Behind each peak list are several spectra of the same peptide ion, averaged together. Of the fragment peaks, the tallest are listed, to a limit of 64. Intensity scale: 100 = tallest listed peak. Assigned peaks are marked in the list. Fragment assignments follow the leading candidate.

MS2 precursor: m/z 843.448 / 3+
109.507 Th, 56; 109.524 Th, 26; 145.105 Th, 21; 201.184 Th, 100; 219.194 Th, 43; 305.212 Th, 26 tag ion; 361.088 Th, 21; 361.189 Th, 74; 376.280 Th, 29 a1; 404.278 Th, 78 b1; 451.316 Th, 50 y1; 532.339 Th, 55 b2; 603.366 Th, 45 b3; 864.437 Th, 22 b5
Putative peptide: (itraq8)-VQAC(cam)TQEEVNAVMELAK(itraq8)
Confidence in the match: 90%
Mods: an iTRAQ 8-plex tag on the N-terminus, carbamidomethylation on C4 and an iTRAQ 8-plex tag on K17
Theoretical neutral mass: 2527.3236 Da
Share of listed intensity explained: 47%
Bonds covered: 5 of 16
Species: Arabidopsis thaliana

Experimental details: Source organism: Arabidopsis thaliana. The fragments were produced by HCD.